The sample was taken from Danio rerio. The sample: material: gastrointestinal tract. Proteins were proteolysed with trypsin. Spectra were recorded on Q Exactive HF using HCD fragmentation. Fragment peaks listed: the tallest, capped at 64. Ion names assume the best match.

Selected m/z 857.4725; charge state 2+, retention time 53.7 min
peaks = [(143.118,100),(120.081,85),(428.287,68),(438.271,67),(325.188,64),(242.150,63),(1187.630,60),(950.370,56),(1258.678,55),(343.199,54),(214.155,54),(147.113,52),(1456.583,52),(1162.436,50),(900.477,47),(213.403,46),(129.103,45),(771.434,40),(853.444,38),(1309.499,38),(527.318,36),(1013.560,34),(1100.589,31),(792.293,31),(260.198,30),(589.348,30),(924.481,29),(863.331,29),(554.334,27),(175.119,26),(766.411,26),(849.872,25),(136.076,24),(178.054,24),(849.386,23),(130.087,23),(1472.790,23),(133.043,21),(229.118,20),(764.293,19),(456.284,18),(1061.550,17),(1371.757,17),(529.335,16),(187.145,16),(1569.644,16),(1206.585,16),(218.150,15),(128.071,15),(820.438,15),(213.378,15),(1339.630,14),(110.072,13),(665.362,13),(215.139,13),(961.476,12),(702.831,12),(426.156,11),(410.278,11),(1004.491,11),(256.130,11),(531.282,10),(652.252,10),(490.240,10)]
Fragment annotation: 147.113 = y1 +K | 218.150 = y2 +A | 428.287 = y4 +PI | 529.335 = y5 +T | 771.434 = y8 +GGQ | 900.477 = y9 +E | 1013.560 = y10 +L | 1100.589 = y11 +S | 1187.630 = y12 +S | 1258.678 = y13 +A | 1371.757 = y14 +L | 1472.790 = y15 +T | 242.150 = b2 +(+57.02)-IA | 343.199 = b3 +T | 456.284 = b4 +L | 527.318 = b5 +A | 129.103 = y1-H2O | 130.087 = y1-NH3 | 410.278 = y4-H2O | 325.188 = b3-H2O | 438.271 = b4-H2O | 143.118 = a1 | 214.155 = a2 | 187.145 = int TL-CO | 215.139 = int TL
Top hit: (+57.02)-IATLASSLEGGQTPIAK
Confidence: 75%
Close rivals: something else (25%)
Neutral mass: 1712.930 Da